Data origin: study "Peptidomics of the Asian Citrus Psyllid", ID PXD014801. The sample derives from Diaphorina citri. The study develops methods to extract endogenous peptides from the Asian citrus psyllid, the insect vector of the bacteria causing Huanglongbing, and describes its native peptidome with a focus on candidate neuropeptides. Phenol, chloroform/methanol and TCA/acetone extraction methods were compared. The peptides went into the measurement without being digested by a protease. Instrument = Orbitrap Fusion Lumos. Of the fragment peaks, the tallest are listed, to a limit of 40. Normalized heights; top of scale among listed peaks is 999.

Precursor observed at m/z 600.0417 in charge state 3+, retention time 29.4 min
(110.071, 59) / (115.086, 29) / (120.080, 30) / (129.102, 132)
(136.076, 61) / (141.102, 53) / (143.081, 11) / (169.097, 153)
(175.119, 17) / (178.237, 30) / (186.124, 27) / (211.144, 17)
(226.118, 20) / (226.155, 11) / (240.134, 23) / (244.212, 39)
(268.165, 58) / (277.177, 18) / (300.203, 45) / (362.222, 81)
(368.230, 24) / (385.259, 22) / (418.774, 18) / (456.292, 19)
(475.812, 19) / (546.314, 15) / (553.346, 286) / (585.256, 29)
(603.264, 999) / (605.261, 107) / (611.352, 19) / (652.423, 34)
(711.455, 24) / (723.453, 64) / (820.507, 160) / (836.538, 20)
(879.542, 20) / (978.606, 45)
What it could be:
1) AALGKKAAPAVPAVPAPIR, 99%
Modifications: none
Elemental formula: C83H144N24O20
Calculated monoisotopic mass: 1797.0989 Da
Precursor mass error: +2.4 ppm
Backbone bonds with an ion: 10 of 18
Marked peaks: 175.119 (y1); 385.259 (y3); 456.292 (y4); 553.346 (y5); 277.177 (y5++); 652.423 (y6); 723.453 (y7); 362.222 (y7++); 820.507 (y8); 143.081 (b2); 711.455 (b8); 879.542 (b10); 978.606 (b11); 368.230 (y3-NH3); 115.086 (a2); 240.134 (int AAP); 268.165 (int PAV)